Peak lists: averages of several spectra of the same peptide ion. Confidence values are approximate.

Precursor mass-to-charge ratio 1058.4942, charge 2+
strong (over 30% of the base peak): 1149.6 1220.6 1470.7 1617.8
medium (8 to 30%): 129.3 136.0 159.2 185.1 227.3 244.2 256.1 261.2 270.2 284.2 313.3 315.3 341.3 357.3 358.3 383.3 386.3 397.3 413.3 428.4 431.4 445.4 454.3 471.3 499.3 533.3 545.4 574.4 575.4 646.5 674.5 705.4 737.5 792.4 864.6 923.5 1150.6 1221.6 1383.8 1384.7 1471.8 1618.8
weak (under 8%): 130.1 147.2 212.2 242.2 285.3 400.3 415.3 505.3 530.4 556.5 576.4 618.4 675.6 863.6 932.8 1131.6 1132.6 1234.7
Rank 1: AALGWFSYAPEWYESPNK
Conf.: 99%
Elemental formula: C102H134N22O28 | Intensity explained: 67% | Backbone bonds with an ion: 14 of 17 | Order not fixed by the main ion series: A1-L3, P10-E11
Fragment annotation: 147.2 is y1, 159.2 is imm. W, 244.2 is y2-NH3, 256.1 is b3, 261.2 is y2, 313.3 is b4, 341.3 is y3-NH3, 358.3 is y3, 428.4 is y4-NH3, 445.4 is y4, 471.3 is a5, 499.3 is b5, 556.5 is y5-H2O, 574.4 is y5, 618.4 is a6, 646.5 is b6, 705.4 is a7, 737.5 is y6, 923.5 is y7, 1131.6 is y9-H2O, 1132.6 is y9-NH3, 1149.6 is y9, 1150.6 is y9 13C, 1220.6 is y10, 1221.6 is y10 13C, 1383.8 is y11, 1384.7 is y11 13C, 1470.7 is y12, 1471.8 is y12 13C, 1617.8 is y13, 1618.8 is y13 13C

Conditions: The sample was sourced from Zea mays. Fragmentation by HCD. Fragment m/z values are accurate only to about 0.5.